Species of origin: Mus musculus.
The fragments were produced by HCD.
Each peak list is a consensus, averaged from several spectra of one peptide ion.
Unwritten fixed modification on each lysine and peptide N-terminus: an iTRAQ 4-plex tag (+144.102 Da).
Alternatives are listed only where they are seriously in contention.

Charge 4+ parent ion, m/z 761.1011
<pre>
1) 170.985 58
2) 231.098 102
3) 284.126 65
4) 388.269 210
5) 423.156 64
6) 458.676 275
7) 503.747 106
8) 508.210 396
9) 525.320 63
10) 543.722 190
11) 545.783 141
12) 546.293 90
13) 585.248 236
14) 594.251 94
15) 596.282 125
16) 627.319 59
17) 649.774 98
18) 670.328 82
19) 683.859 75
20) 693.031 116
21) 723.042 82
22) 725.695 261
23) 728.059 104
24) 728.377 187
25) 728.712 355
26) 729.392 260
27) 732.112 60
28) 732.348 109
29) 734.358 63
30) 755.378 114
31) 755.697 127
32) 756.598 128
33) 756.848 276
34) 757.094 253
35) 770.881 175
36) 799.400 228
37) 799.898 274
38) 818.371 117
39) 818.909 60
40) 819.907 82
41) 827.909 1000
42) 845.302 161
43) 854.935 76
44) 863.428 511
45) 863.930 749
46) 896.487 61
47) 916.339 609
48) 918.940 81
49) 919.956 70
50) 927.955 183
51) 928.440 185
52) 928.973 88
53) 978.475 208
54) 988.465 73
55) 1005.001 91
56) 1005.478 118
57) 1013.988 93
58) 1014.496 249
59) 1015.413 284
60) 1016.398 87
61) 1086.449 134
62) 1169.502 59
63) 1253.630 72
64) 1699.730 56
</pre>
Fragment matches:
388.27 → y2
525.32 → y3
896.49 → y6
1253.63 → y9
627.32 → y9^2+
683.86 → y10^2+
770.88 → y12^2+
799.40 → y13^2+
827.91 → y14^2+
863.43 → y15^2+
927.96 → y16^2+
978.48 → y17^2+
1013.99 → y18^2+
845.30 → b6
916.34 → b7
1015.41 → b8
1086.45 → b9
818.91 → y14-H2O^2+
918.94 → y16-H2O^2+
1005.00 → y18-H2O^2+
1005.48 → y18-NH3^2+
818.37 → b7-H3PO4
988.47 → b9-H3PO4
1169.50 → b10-H2O
756.60 → parent-H2O^4+
756.85 → parent-NH3^4+
231.10 → int TE
757.09 → parent-NH3^4+ M+1
799.90 → y13^2+ M+1
863.93 → y15^2+ M+1
Plausible peptides: {"STS[Phospho]SEEAVATEAGGSSLDELQENHPK": "35%", "STSS[Phospho]EEAVATEAGGSSLDELQENHPK": "30%", "ST[Phospho]SSEEAVATEAGGSSLDELQENHPK": "15%", "S[Phospho]TSSEEAVATEAGGSSLDELQENHPK": "15%"}
Localization is not certain.
Source protein: Unconventional prefoldin RPB5 interactor (Uri1, Q3TLD5)
Protein positions: 437-462
Taxon: Mus musculus